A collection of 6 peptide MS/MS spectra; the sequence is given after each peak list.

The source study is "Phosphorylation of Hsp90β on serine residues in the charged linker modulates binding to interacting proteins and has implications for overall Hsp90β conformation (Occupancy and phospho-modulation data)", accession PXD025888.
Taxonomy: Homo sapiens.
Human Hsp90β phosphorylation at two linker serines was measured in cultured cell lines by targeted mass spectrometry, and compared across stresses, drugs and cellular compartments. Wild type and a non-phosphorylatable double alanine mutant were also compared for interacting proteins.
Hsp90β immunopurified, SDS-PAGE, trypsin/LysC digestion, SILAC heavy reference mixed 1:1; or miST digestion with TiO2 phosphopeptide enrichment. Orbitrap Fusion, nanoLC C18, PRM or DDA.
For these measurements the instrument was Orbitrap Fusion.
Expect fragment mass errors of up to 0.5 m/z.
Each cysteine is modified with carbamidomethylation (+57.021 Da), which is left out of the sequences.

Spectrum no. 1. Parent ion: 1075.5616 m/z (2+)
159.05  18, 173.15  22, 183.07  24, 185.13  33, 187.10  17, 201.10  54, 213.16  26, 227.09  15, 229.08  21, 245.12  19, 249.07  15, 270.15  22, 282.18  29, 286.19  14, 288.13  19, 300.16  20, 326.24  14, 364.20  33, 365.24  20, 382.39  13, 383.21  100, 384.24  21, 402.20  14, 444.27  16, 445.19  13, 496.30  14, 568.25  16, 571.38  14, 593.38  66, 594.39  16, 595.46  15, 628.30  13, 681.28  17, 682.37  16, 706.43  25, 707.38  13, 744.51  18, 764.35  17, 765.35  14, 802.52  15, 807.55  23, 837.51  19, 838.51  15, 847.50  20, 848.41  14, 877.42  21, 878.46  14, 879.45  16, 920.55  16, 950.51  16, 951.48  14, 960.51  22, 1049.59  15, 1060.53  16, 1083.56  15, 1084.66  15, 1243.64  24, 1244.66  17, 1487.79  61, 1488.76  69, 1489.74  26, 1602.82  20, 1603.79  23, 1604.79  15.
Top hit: ISVTFDPFCYLTLPLPMK(+8.01)
Confidence: 99%
Also possible: none
Precursor error: +0.2 ppm
Intensity explained: 50%
Bond coverage: 13 of 17
Precursor neutral mass: 2149.109 Da
Labelled peaks:
- a2, 173.15
- b2-H2O, 183.07
- b2, 201.10
- b3-H2O, 282.18
- y2, 286.19
- b3, 300.16
- y3, 383.21
- y3 isotope, 384.24
- y4, 496.30
- y5, 593.38
- y5 isotope, 594.39
- y6, 706.43
- y6 isotope, 707.38
- y12++, 744.51
- y7, 807.55
- a8, 879.45
- y8, 920.55
- y9, 1083.56
- y10, 1243.64
- y10 isotope, 1244.66
- y12, 1487.79
- y12 isotope, 1488.76
- y13, 1602.82
- y13 isotope, 1603.79

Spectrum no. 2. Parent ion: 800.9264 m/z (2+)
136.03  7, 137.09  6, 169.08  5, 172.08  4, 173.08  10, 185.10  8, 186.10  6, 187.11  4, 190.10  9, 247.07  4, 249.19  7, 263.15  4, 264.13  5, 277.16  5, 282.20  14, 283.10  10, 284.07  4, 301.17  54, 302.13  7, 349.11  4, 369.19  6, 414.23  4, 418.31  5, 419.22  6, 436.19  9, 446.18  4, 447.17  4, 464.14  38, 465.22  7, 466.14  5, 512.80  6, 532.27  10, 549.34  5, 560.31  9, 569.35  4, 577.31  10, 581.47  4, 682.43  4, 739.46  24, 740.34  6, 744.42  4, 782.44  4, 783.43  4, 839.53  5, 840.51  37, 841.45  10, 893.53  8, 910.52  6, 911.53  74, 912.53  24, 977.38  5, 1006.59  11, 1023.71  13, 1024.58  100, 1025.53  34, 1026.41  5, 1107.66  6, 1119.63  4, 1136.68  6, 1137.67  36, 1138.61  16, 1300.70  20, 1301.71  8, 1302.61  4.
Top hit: DGQYILATGTYK(+8.01)PR(+10.01)
Confidence: 99%
Also possible: none
Precursor error: +0.4 ppm
Intensity explained: 77%
Bond coverage: 12 of 13
Precursor neutral mass: 1599.838 Da
Labelled peaks:
- immonium Y, 136.03
- b2, 173.08
- y1, 185.10
- y2-H2O, 264.13
- y2, 282.20
- b3, 301.17
- y3, 418.31
- a4, 436.19
- b4-H2O, 446.18
- b4, 464.14
- b4 isotope, 465.22
- y9++, 512.80
- a5, 549.34
- b5-NH3 or y10-H2O++, 560.31
- y10++, 569.35
- b5, 577.31
- y4, 581.47
- y5, 682.43
- y6, 739.46
- y6 isotope, 740.34
- b7-NH3, 744.42
- y7, 840.51
- y7 isotope, 841.45
- y8-H2O, 893.53
- y8, 911.53
- y8 isotope, 912.53
- y9-H2O, 1006.59
- y9, 1024.58
- y9 isotope, 1025.53
- y10-H2O, 1119.63
- y10, 1137.67
- y10 isotope, 1138.61
- y11, 1300.70

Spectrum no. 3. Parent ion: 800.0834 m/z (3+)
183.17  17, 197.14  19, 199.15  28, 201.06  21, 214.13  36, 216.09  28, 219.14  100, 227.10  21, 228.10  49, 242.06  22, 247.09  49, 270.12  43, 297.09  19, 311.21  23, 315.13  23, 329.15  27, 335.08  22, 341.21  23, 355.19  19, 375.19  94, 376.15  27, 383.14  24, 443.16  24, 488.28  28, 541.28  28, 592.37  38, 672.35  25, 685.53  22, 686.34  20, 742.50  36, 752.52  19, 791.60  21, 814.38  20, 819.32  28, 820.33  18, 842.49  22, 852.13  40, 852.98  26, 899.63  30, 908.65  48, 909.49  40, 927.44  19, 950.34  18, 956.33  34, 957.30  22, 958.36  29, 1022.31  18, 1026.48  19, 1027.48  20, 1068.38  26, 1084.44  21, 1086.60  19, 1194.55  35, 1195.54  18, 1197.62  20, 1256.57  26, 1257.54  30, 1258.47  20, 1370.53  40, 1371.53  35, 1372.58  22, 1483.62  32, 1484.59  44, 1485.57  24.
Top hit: FVQLINTVLNGDQHFMSALDK(+8.01)
Confidence: 99%
Also possible: none
Precursor error: +1.7 ppm
Intensity explained: 44%
Bond coverage: 16 of 20
Precursor neutral mass: 2397.228 Da
Labelled peaks:
- a2, 219.14
- y4++, 228.10
- b2, 247.09
- y2, 270.12
- b3, 375.19
- b3 isotope, 376.15
- y3, 383.14
- b4, 488.28
- y5, 541.28
- y6, 672.35
- y13++, 742.50
- y7, 819.32
- y7 isotope, 820.33
- y15++, 842.49
- y16++, 899.63
- y8, 956.33
- y8 isotope, 957.30
- y9, 1084.44
- y11, 1256.57
- y12, 1370.53
- y12 isotope, 1371.53
- y13, 1483.62

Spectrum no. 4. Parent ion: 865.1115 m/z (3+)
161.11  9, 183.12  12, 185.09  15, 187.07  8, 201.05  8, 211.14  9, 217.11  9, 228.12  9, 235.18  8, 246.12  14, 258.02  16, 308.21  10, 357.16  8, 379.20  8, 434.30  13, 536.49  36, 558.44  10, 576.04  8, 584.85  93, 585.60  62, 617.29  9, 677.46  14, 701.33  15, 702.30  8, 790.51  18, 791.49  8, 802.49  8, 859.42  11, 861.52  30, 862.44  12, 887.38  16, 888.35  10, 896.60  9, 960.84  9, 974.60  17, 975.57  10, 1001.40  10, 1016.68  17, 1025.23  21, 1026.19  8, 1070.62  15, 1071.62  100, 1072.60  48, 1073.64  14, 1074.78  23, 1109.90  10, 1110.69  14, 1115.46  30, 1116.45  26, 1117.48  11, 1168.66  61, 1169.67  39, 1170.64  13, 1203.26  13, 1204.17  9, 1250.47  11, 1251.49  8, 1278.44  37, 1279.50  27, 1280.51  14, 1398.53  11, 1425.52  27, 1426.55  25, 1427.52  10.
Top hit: FSEAEHWLDYFPPLAIQDLK(+8.01)R(+10.01)
Confidence: 99%
Also possible: none
Precursor error: -0.2 ppm
Intensity explained: 64%
Bond coverage: 14 of 20
Precursor neutral mass: 2592.313 Da
Labelled peaks:
- y2++, 161.11
- y1, 185.09
- b2-H2O, 217.11
- b2, 235.18
- y3, 434.30
- y9++, 536.49
- b9++, 558.44
- y10-H2O++, 576.04
- y10++, 584.85
- y5, 677.46
- b6, 701.33
- b6 isotope, 702.30
- y6, 790.51
- y6 isotope, 791.49
- y7, 861.52
- y7 isotope, 862.44
- b7, 887.38
- b7 isotope, 888.35
- y8, 974.60
- y8 isotope, 975.57
- y9, 1071.62
- y9 isotope, 1072.60
- b9, 1115.46
- b9 isotope, 1116.45
- y10, 1168.66
- y10 isotope, 1169.67
- b10, 1278.44
- b10 isotope, 1279.50
- b11, 1425.52
- b11 isotope, 1426.55

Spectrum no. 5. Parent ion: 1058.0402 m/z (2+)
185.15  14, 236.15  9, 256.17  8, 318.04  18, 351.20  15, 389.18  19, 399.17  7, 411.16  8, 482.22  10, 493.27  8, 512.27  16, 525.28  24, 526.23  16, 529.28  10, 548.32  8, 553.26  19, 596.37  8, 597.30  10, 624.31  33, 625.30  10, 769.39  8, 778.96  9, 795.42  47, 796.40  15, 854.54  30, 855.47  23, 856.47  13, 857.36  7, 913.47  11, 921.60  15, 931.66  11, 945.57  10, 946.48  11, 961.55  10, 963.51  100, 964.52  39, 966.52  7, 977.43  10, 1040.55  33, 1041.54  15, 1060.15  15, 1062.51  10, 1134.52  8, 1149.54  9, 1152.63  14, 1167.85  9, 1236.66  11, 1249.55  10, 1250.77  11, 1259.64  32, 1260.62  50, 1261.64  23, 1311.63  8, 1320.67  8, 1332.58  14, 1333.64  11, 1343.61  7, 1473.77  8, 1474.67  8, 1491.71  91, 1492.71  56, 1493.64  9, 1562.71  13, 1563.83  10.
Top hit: VK(+8.01)DMAAPGTSSVPAPTAGNAEK(+8.01)
Confidence: 99%
Also possible: none
Precursor error: +0.5 ppm
Intensity explained: 55%
Bond coverage: 13 of 21
Precursor neutral mass: 2114.066 Da
Labelled peaks:
- b2, 236.15
- b3, 351.20
- b4, 482.22
- a5, 525.28
- y5, 526.23
- b5, 553.26
- a6, 596.37
- y6, 597.30
- b6, 624.31
- b6 isotope, 625.30
- y8, 795.42
- y8 isotope, 796.40
- y10-H2O, 945.57
- y10-NH3, 946.48
- y10, 963.51
- y10 isotope, 964.52
- b10, 966.52
- y11, 1062.51
- b12-H2O, 1134.52
- y12, 1149.54
- b12, 1152.63
- y13, 1236.66
- b13, 1249.55
- y16-H2O, 1473.77
- y16, 1491.71
- y16 isotope, 1492.71
- y17, 1562.71
- y17 isotope, 1563.83

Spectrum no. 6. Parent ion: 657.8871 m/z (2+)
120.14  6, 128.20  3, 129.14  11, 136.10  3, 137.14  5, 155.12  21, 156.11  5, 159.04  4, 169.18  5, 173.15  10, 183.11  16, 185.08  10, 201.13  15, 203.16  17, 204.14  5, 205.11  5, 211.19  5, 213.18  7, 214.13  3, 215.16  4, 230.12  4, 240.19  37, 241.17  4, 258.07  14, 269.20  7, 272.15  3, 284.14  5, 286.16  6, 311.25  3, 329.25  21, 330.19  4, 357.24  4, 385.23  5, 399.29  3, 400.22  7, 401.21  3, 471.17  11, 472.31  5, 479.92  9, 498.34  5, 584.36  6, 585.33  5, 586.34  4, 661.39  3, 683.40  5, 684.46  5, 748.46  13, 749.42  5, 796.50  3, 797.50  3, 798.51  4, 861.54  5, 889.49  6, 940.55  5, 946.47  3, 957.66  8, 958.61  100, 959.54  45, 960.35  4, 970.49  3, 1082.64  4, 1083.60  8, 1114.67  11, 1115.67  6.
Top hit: VTGVPLSYLLSR(+10.01)
Confidence: 99%
Also possible: none
Precursor error: +1.1 ppm
Intensity explained: 59%
Bond coverage: 10 of 11
Precursor neutral mass: 1313.760 Da
Labelled peaks:
- immonium Y, 136.10
- a2, 173.15
- b2-H2O, 183.11
- y1, 185.08
- b2, 201.13
- a3, 230.12
- b3-H2O, 240.19
- b3, 258.07
- y2, 272.15
- a4, 329.25
- b4, 357.24
- y3, 385.23
- y8++, 479.92
- y4, 498.34
- y5, 661.39
- y6, 748.46
- y6 isotope, 749.42
- y7, 861.54
- y8-H2O, 940.55
- y8, 958.61
- y8 isotope, 959.54
- y10, 1114.67
- y10 isotope, 1115.67